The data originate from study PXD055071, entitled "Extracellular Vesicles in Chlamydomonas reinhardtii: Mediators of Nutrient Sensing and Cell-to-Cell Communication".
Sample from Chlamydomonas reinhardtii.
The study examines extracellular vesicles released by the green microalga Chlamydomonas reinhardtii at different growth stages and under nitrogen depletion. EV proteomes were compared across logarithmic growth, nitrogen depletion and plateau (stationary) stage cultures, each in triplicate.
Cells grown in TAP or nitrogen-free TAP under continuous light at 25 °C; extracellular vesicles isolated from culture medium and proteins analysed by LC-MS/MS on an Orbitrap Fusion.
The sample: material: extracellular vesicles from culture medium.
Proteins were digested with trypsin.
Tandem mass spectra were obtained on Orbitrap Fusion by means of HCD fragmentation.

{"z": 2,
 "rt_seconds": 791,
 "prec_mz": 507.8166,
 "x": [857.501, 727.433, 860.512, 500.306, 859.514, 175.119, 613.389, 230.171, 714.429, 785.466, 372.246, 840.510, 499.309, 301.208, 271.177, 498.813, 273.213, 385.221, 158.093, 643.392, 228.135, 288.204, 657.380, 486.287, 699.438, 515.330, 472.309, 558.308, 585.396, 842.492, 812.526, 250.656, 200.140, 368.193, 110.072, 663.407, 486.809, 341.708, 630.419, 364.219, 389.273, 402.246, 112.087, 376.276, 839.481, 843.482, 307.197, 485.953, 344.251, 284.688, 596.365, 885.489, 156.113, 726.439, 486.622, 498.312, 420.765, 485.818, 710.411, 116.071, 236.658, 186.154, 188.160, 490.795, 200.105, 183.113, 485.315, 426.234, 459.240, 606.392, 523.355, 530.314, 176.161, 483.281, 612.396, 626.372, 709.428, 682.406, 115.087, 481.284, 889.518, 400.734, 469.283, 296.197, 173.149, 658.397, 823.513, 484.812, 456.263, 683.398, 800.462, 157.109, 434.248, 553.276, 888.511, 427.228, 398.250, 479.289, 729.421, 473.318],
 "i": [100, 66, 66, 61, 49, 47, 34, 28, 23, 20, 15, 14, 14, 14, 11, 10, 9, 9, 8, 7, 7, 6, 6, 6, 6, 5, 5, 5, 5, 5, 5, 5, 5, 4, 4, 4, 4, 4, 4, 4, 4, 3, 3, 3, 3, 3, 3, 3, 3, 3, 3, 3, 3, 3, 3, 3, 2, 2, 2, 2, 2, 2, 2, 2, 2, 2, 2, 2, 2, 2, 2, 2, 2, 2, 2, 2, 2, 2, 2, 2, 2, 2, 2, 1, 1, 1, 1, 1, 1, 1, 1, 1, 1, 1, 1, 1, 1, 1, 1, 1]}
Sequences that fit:
1. [TMT6plex]-AAQLNIR	probable, 95%
Modifications: a TMT 6/10/11-plex tag on the N-terminus
Formula: C41[13C]4H80N13[15N]O12
Precursor error: +0.2 ppm
Intensity explained: 53%
Bond coverage: 6 of 6
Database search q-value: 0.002
Explained peaks:
112.087: imm(R-NH3)
157.109: y1-H2O
158.093: y1-NH3
175.119: y1
200.105: AQ internal
200.140: LN-CO internal
228.135: LN internal
230.171: tag ion
271.177: y2-NH3
273.213: a1
288.204: y2
301.208: b1
344.251: a2
372.246: b2
385.221: y3-NH3
402.246: y3
427.228: AQLN internal
472.309: a3
483.281: b3-NH3
498.813: prec-H2O++
499.309: prec-NH3++
500.306: b3
515.330: y4
585.396: a4
596.365: b4-NH3
613.389: b4
643.392: y5
699.438: a5
709.428: b5-H2O
710.411: b5-NH3
714.429: y6
727.433: b5
812.526: a6
840.510: b6